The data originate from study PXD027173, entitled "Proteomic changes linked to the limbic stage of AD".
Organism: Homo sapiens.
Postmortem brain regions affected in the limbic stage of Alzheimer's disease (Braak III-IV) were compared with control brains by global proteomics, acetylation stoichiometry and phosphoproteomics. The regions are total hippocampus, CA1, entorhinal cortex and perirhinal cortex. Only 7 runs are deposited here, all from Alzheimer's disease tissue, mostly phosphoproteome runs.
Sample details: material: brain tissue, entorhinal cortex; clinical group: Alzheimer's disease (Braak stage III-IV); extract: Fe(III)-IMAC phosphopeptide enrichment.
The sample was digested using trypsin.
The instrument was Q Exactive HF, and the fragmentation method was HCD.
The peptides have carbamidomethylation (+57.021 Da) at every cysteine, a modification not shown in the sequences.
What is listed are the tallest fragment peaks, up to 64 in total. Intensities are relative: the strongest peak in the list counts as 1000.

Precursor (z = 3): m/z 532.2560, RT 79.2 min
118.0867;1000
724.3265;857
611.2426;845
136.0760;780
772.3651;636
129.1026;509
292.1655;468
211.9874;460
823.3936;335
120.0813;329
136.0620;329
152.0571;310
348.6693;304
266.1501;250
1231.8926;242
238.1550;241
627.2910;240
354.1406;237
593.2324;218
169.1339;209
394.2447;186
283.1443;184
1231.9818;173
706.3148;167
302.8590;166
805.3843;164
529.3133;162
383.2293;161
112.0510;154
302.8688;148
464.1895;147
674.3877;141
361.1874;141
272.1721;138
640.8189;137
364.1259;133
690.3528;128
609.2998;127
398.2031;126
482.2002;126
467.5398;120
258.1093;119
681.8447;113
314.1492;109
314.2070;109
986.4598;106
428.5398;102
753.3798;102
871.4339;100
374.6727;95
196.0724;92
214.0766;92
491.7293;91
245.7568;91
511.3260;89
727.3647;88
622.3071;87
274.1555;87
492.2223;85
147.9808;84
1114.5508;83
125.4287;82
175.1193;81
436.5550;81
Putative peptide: TDHGAEIVYKS(+79.97)PVV, 99%
Mods: phosphorylation on S11 | Formula: C68H108N17O25P | Calculated mass: 1593.7440 Da | Mass error: +1.4 ppm | Intensity explained: 53% | Backbone bonds with an ion: 9 of 13 | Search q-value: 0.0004 | Protein match: Microtubule-associated protein tau (MAPT, P10636) | Location: 703-716 | Taxon: Homo sapiens | Neutral mass: 1593.746 Da | Specificity: one end was not made by the enzyme
Ion assignments: y1 118.0867, Y immonium 136.0760, int. GAE 258.1093, int. YK 292.1655, y3 314.2070, b3 354.1406, int. S(+79.97)PV 364.1259, y4-98 383.2293, b5-18 464.1895, b5 482.2002, int. KS(+79.97)PV 492.2223, y5-98 511.3260, b6-18 593.2324, y5 609.2998, b6 611.2426, b12-98^2 640.8189, y6-98 674.3877, b13-98^2 690.3528, b7-18 706.3148, b7 724.3265, y6 772.3651, b8-18 805.3843, b8 823.3936, y7 871.4339, b9 986.4598, b10 1114.5508